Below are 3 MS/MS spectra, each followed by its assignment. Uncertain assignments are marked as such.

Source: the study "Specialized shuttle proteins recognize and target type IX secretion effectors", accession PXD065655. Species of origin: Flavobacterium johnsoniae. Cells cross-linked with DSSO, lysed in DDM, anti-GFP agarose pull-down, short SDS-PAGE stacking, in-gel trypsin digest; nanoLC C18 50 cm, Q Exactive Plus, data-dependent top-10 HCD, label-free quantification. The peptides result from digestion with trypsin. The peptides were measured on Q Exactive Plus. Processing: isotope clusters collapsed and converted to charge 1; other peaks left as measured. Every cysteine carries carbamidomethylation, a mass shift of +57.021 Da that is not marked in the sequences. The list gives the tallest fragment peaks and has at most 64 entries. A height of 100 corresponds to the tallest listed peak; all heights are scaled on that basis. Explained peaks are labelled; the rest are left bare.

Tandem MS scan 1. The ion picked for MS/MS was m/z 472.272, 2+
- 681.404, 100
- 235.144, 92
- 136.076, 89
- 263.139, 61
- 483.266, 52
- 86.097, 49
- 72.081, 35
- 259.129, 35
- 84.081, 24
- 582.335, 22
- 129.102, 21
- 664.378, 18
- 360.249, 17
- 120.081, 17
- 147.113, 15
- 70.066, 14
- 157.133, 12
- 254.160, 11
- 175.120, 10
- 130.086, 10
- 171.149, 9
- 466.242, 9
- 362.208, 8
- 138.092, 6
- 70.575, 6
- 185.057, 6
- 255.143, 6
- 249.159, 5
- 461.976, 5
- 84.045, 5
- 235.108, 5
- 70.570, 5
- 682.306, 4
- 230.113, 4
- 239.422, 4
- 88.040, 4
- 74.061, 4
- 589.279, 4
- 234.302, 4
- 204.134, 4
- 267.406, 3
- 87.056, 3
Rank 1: no confident match
Measured neutral mass: 942.529 Da

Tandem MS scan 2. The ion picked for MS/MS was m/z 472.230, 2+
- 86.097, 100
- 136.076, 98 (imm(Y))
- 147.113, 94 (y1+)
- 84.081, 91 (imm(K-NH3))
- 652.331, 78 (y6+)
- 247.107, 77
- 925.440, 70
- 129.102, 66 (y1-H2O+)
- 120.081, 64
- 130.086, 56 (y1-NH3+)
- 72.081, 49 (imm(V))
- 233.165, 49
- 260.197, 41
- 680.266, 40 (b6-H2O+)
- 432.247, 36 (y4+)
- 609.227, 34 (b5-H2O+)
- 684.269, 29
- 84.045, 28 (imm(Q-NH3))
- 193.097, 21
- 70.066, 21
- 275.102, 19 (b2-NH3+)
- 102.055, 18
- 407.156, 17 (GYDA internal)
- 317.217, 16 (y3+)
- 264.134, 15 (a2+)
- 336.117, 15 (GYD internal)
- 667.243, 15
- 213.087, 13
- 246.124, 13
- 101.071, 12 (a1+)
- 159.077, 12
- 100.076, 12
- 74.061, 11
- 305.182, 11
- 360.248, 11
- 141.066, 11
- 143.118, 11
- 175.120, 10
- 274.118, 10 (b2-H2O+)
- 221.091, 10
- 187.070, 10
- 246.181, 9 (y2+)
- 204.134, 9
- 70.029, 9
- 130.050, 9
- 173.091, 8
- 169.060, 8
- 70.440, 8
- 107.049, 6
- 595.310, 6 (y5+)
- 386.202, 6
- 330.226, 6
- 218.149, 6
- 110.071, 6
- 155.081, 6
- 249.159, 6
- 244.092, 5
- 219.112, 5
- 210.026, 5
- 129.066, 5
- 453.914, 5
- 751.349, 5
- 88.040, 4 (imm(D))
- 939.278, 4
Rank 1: QYGYDAVK
How sure: 98%
PTMs: none
Theoretical neutral mass: 942.4447 Da
Intensity explained: 51%
Bond coverage: 6 of 7
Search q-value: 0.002
Protein match: Candidate alpha-glucosidase Glycoside hydrolase family 97 (Fjoh_4429, A5FBI0)
Measured neutral mass: 942.445 Da

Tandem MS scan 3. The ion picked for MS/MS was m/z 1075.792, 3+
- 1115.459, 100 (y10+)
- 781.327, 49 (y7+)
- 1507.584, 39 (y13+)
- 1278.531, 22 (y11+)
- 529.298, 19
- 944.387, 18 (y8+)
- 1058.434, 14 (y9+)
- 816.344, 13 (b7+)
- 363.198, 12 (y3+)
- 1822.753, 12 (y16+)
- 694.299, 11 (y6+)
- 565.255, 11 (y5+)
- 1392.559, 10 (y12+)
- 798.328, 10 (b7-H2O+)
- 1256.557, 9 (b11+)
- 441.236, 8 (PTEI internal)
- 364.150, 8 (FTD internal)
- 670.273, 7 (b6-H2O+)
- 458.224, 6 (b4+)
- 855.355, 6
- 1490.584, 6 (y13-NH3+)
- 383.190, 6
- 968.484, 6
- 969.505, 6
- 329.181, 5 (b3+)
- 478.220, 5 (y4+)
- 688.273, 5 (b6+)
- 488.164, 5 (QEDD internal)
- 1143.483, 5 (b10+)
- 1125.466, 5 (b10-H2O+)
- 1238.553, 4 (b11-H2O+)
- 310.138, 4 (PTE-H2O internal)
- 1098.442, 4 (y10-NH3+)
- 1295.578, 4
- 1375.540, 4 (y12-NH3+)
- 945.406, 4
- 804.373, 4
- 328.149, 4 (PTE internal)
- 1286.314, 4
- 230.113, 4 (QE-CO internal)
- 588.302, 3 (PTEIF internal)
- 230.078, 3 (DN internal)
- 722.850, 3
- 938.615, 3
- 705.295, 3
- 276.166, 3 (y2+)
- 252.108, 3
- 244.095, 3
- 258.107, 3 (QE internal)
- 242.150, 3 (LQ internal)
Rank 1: SLQEDDQPTEIFTDVDNYGNYSESDSTR
How sure: 99%
PTMs: none
Theoretical neutral mass: 3224.3542 Da
Intensity explained: 85%
Bond coverage: 19 of 27
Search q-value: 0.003
Protein match: Vitellogenin II (SAMN05444388_102518, A0A1M5JG88)
Measured neutral mass: 3224.354 Da